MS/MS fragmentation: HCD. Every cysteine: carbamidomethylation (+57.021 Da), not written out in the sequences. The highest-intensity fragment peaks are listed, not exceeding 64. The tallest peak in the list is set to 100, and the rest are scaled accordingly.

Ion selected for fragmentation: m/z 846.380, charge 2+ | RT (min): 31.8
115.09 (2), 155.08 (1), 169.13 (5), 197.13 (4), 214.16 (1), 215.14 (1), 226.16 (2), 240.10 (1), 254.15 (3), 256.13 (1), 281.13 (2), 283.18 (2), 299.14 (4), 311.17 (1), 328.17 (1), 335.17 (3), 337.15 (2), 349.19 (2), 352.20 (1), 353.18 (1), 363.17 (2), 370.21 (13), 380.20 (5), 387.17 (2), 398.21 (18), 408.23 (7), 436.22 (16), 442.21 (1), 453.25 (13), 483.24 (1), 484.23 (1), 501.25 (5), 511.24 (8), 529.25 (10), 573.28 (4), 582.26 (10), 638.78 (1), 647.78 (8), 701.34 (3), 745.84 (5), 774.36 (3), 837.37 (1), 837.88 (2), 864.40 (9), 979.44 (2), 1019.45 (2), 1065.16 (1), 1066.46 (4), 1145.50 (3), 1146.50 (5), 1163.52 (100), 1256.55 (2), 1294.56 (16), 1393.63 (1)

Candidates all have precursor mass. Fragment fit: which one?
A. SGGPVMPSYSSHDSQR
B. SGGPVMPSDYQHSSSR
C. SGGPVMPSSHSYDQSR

It is B, SGGPVMPSDYQHSSSR.

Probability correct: 99%
Ions assigned:
y3	349.19
y4	436.22
y5	573.28
y6	701.34
y7	864.40
y8	979.44
y9	1066.46
y10	1163.52
y10(2+)	582.26
y11	1294.56
y11(2+)	647.78
y12	1393.63
y13(2+)	745.84
y14(2+)	774.36
b4	299.14
b5	398.21
b6	529.25
b12	1256.55
y10-H2O	1145.50
y10-NH3	1146.50
y11-H2O(2+)	638.78
b4-H2O	281.13
b5-H2O	380.20
b6-H2O	511.24
a5	370.21
a6	501.25
prec-H2O(2+)	837.37
internal GP	155.08
internal PV-CO	169.13
internal PV	197.13
internal GPV	254.15
internal GGPV	311.17
internal PVM	328.17
prec-H2O(2+) isotope	837.88